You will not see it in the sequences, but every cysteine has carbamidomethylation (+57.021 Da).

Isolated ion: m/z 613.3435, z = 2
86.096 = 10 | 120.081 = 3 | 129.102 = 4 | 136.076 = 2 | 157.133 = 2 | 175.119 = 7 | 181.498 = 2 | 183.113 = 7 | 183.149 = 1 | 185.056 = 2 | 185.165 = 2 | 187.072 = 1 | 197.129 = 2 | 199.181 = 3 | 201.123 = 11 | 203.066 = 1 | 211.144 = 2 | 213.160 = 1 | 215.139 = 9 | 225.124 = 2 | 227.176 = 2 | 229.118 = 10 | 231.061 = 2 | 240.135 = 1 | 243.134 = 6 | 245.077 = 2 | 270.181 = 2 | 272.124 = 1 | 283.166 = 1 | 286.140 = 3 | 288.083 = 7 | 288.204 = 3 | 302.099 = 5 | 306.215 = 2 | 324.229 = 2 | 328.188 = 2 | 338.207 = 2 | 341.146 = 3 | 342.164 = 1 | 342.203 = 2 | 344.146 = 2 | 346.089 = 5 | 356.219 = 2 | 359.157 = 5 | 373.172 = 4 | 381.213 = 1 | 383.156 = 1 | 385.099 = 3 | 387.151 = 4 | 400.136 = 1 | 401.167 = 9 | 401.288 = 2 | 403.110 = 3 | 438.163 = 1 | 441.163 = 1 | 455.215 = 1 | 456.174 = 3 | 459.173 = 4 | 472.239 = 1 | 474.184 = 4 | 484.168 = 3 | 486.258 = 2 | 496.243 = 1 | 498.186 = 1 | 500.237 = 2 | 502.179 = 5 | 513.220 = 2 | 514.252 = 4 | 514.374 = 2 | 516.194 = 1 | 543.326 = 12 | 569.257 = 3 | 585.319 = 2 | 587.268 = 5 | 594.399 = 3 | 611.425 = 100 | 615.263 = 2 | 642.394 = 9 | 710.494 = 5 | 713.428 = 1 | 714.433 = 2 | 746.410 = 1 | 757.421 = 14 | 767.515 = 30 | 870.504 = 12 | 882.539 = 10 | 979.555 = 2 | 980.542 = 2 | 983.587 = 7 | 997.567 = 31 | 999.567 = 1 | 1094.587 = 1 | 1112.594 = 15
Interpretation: LDN[Deamidated]DGVPLLLR
Assignment confidence: confident
Elemental formula: C54H92N14O18
Calculated monoisotopic mass: 1224.6714 Da
Mass error: +0.9 ppm
Matched intensity: 62%
Observed mass: 1224.672 Da
Order not shown by the fragments: none
Fragment ions:
m/z 175.119: y1
m/z 288.204: y2
m/z 401.288: y3
m/z 514.374: y4
m/z 611.425: y5
m/z 306.215: y5^2
m/z 710.494: y6
m/z 767.515: y7
m/z 882.539: y8
m/z 997.567: y9
m/z 1112.594: y10
m/z 229.118: b2
m/z 344.146: b3
m/z 459.173: b4
m/z 516.194: b5
m/z 615.263: b6
m/z 594.399: y5-NH3
m/z 979.555: y9-H2O
m/z 980.542: y9-NH3
m/z 1094.587: y10-H2O
m/z 441.163: b4-H2O
m/z 498.186: b5-H2O
m/z 201.123: a2
m/z 587.268: a6
m/z 183.149: int PL-CO
m/z 197.129: int VP
m/z 199.181: int LL-CO
m/z 203.066: int DN[Deamidated]-CO
m/z 211.144: int PL
m/z 227.176: int LL
m/z 231.061: int DN[Deamidated]
m/z 272.124: int DGV
m/z 288.083: int N[Deamidated]DG
m/z 324.229: int PLL
m/z 346.089: int DN[Deamidated]D
m/z 387.151: int N[Deamidated]DGV
m/z 403.110: int DN[Deamidated]DG
m/z 86.096: imm(L/I)

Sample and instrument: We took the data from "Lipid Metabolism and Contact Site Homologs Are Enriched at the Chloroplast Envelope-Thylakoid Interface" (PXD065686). The material is from Lathyrus oleraceus. Sample details: material: chloroplast membrane fraction; extract: sucrose gradient membrane fraction, in-gel tryptic digest. Proteins were cut into peptides with trypsin. These spectra were measured on Orbitrap Eclipse.